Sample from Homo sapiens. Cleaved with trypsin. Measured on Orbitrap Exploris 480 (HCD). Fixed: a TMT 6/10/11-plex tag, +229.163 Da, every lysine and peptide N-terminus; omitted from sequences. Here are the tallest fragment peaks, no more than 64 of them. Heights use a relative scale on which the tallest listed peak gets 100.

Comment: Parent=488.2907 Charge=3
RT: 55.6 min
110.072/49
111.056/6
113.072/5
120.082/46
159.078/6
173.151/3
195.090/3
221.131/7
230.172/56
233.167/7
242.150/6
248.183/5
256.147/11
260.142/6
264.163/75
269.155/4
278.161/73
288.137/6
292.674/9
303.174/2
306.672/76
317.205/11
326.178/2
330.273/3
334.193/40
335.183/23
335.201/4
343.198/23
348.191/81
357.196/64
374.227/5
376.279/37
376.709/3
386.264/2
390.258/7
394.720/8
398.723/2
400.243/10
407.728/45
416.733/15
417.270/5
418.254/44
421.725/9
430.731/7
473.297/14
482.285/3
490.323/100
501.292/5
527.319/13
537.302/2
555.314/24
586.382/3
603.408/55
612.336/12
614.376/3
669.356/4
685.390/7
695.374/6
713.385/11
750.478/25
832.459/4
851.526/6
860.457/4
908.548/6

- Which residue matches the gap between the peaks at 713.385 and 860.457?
  The step is 147.072; phenylalanine (F) has residue mass 147.068 and matches it.

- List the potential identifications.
  STHGTFLNK (confident, 99%)

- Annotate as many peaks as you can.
  110.072	immonium H
120.082	immonium F
159.078	internal GT
195.090	internal HG
230.172	cleaved tag
269.155	b3-H2O^2
278.161	b3^2
306.672	b4^2
317.205	b1
348.191	b5-H2O^2
357.196	b5^2
376.279	y1
390.258	a2
400.243	b2-H2O
418.254	b2
421.725	b6-H2O^2
430.731	b6^2
473.297	y2-NH3
482.285	parent-H2O^3
490.323	y2
527.319	a3
537.302	b3-H2O
555.314	b3
586.382	y3-NH3
603.408	y3
612.336	b4
685.390	a5
695.374	b5-H2O
713.385	b5
750.478	y4
832.459	a6
851.526	y5
860.457	b6
908.548	y6

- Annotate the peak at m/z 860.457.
  m/z 860.457 is assigned as b6, that is, the first 6 residues (STHGTF), charge 1+.

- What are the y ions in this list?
  y1, y2, y3, y4, y5 and y6.

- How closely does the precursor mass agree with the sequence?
  Theory gives m/z 488.2855; the error is then +10.7 ppm.

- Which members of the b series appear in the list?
  b1, b2, b3, b4, b5 and b6.